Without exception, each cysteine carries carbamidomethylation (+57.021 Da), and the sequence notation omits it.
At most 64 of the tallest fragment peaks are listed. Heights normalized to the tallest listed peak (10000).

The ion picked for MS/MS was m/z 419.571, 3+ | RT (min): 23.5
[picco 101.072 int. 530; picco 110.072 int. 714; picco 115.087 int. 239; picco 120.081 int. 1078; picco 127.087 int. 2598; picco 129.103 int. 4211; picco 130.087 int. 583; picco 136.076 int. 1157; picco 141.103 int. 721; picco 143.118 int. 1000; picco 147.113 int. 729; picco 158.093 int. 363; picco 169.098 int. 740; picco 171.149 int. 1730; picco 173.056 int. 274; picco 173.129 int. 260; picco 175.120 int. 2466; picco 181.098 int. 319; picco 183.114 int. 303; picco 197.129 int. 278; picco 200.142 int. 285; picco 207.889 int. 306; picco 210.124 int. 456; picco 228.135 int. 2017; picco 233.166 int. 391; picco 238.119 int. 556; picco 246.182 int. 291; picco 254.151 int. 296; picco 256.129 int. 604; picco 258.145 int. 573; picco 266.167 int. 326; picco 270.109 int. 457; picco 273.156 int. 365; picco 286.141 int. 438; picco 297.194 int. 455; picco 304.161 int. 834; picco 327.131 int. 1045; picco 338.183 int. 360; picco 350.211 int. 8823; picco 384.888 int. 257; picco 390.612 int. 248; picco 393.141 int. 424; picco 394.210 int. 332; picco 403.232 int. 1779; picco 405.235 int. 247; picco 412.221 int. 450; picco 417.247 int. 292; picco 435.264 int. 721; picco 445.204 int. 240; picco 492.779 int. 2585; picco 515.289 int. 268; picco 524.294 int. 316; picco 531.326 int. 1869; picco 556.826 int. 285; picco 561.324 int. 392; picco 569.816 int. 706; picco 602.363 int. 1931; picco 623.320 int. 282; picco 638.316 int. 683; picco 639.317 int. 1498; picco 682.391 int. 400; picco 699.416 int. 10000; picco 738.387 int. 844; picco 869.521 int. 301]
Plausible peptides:
1) [Carbamyl]-TKDGIPAKVER, 0.45
2) TK[Carbamyl]DGIPAKVER, 0.45
Neutral mass: 1255.691 Da
Marked peaks, assuming the first:
internal PA-CO: 141.103
y1-NH3: 158.093
internal PA: 169.098
internal DG: 173.056
y1: 175.120
b2-NH3: 256.129
y4²⁺: 266.167
b2: 273.156
internal DGI: 286.141
internal PAK: 297.194
y2: 304.161
y6²⁺: 350.211
y3: 403.232
y8²⁺: 435.264
b4: 445.204
y9²⁺: 492.779
y4: 531.326
y10²⁺: 556.826
y5: 602.363
b6-NH3: 638.316
y6-NH3: 682.391
y6: 699.416
y8: 869.521

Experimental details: Organism of origin: Burkholderia sp. H5.7(2011). Experimental condition: strain: SRS-46; genome: SAMN08567954; material: cells; treatment: untreated (no uranium); dose: 0 µM uranium; time: 1 day; medium: 4 M medium with 0.04% yeast extract. Digestion of the proteins employed trypsin. Tandem mass spectra were obtained on Q Exactive.